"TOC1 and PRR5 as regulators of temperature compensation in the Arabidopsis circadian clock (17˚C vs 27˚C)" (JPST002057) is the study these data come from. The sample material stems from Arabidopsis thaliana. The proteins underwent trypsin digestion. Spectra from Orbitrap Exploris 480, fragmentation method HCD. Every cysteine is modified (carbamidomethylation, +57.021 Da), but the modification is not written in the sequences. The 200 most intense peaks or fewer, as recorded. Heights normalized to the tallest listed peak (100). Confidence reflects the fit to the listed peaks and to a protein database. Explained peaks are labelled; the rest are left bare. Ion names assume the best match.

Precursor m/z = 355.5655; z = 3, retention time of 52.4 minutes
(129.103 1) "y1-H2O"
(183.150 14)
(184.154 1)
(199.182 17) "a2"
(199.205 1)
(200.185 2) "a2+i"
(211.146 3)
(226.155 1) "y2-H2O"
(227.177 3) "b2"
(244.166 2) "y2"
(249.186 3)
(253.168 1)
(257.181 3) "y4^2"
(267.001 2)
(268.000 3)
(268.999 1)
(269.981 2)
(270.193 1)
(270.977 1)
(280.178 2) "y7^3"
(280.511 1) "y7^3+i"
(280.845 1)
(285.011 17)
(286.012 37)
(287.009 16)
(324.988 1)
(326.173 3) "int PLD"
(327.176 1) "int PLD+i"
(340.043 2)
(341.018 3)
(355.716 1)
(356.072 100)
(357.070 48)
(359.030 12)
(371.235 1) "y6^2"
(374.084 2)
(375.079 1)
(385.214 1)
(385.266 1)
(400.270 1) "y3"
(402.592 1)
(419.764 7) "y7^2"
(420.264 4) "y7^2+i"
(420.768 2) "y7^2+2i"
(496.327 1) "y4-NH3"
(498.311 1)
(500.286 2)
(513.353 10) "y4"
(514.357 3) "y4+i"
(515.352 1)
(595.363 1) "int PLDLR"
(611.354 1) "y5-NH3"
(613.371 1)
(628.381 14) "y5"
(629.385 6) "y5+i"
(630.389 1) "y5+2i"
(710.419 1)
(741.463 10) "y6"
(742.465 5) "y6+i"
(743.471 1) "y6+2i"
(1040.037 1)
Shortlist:
1. LLPLDLRPK [firm]
PTMs: none
Calculated mass: 1063.6754 Da
Backbone bonds with an ion: 6 of 8
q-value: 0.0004
Precursor neutral mass: 1063.675 Da
Order taken from the database: P8-K9